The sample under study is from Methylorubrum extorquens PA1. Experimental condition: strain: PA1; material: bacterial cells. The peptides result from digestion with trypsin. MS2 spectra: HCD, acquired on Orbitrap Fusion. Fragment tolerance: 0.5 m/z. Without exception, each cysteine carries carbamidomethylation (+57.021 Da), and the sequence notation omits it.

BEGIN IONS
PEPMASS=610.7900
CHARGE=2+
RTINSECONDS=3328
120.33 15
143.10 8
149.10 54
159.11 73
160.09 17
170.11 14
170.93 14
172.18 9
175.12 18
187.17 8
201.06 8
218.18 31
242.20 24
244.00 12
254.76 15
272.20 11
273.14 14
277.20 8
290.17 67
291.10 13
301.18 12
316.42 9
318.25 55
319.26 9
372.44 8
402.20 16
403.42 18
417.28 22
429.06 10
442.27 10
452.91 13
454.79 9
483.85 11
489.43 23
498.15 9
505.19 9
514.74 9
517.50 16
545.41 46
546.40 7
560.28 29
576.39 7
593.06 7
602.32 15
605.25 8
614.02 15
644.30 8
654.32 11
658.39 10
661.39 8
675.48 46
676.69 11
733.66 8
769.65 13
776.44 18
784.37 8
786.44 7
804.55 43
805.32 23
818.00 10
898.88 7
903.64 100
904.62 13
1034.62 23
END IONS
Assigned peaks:
175.12: y1 +R
489.43: y4 +SLN
560.28: y5 +A
675.48: y6 +D
804.55: y7 +E
903.64: y8 +V
1034.62: y9 +M
318.25: b2 +WM
417.28: b3 +V
546.40: b4 +E
661.39: b5 +D
272.20: y2-NH3
658.39: y6-NH3
786.44: y7-H2O
290.17: a2
904.62: y8 iso1
Peptide call: WMVEDASLNR - 0.99
Mods: none; Theoretical neutral mass: 1219.5656 Da; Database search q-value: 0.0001; Species: Methylorubrum extorquens; Order not shown by the fragments: S7-N9